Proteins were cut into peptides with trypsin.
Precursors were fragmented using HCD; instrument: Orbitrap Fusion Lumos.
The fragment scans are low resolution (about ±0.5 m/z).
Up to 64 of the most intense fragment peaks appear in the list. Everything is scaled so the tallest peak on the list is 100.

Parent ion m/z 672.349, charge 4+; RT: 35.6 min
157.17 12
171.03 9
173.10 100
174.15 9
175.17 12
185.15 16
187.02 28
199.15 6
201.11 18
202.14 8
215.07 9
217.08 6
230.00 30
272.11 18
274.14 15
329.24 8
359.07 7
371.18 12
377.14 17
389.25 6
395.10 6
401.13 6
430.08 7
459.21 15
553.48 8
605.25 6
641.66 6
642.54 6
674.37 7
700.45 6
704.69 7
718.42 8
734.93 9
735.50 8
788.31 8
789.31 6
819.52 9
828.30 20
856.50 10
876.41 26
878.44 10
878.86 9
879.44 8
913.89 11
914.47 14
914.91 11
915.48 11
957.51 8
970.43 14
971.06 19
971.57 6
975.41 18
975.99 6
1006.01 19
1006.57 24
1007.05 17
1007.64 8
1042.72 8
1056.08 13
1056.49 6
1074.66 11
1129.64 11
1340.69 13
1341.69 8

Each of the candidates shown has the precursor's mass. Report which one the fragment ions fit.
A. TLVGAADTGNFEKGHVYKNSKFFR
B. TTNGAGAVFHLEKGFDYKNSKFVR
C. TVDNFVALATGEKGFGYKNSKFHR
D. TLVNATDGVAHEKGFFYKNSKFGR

TVDNFVALATGEKGFGYKNSKFHR, option C.

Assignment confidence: 99%
Labelled peaks: 173.10 = a2, 230.00 = y3(2+), 828.30 = y14(2+), 1006.01 = y18(2+), 201.11 = b2, 459.21 = y3, 970.43 = y17(2+), 1340.69 = y11, 175.17 = y1, 913.89 = y16(2+), 878.44 = y15(2+), 734.93 = y12(2+), 1341.69 = y11 iso1, 788.31 = y6, 674.37 = y5, 430.08 = b4, 642.54 = y10(2+)